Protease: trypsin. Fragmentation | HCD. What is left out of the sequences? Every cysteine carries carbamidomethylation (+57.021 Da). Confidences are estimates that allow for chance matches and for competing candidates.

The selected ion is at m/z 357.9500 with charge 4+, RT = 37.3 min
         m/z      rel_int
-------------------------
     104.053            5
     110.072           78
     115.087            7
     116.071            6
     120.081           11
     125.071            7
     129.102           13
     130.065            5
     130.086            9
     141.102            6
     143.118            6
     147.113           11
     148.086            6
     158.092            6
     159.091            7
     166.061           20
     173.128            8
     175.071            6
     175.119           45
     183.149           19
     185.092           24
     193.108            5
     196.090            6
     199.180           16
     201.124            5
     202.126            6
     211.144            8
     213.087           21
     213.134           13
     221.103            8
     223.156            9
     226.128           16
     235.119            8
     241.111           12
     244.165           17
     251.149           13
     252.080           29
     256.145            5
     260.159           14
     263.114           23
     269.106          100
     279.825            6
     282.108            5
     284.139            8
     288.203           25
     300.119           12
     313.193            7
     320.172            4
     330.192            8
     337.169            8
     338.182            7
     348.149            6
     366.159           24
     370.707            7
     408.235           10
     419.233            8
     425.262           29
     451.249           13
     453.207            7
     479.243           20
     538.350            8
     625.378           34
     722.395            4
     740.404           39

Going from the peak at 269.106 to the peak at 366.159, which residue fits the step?
The spacing of 97.053 matches proline (P), whose residue mass is 97.053.

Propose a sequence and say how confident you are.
{"MHPLLPDSLHLR": "confident"}

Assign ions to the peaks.
104.053,imm. M
110.072,imm. H
158.092,y1-NH3
173.128,int(SL-CO)
175.119,y1
183.149,int(PL-CO)
185.092,int(PD-CO)
201.124,int(SL)
211.144,int(PL)
213.087,int(PD)
213.134,y3^2
223.156,int(LH-CO)
235.119,int(HP)
241.111,a2
251.149,int(LH)
269.106,b2
279.825,y7^3
282.108,int(PDS-H2O)
288.203,y2
300.119,int(PDS)
313.193,y5^2
320.172,int(SLH-H2O)
338.182,int(SLH)
348.149,b3-H2O
366.159,b3
370.707,y6^2
408.235,y3-NH3
419.233,y7^2
425.262,y3
451.249,a4
453.207,int(DSLH)
479.243,b4
538.350,y4
625.378,y5
722.395,y6-H2O
740.404,y6